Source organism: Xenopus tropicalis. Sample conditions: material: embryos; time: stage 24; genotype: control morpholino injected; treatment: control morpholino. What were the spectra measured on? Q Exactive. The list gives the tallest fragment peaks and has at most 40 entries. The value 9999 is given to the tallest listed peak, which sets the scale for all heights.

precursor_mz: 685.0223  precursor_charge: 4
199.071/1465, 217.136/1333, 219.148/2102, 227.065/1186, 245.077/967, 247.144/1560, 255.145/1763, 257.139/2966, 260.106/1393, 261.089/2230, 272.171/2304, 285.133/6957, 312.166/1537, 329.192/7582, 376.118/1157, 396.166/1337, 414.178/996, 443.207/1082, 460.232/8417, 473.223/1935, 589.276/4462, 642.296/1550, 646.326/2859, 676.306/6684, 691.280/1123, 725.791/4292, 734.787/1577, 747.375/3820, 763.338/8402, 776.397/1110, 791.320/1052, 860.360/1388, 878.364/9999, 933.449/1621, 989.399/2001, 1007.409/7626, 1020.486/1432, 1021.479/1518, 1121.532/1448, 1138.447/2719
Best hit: HFES[Phospho]TGRASAEGASMMEDSSEMGPR
Probability correct: 0.50
Not ruled out: HFESTGRAS[Phospho]AEGASMMEDSSEMGPR, 0.40; HFEST[Phospho]GRASAEGASMMEDSSEMGPR, 0.05
The site of the modification is ambiguous.
What each peak is for the leading candidate: 227.065 internal ED-H2O, 245.077 internal ED, 255.145 y2-NH3+, 257.139 a2+, 261.089 internal ME, 272.171 y2+, 285.133 b2+, 312.166 y3-NH3+, 329.192 y3+, 376.118 internal MED, 396.166 b3-H2O+, 414.178 b3+, 443.207 y4-NH3+, 460.232 y4+, 589.276 y5+, 642.296 b13-H3PO4++, 676.306 y6+, 691.280 b13++, 725.791 b14-H2O++, 734.787 b14++, 763.338 y7+, 860.360 y8-H2O+, 878.364 y8+, 989.399 y9-H2O+, 1007.409 y9+, 1138.447 y10+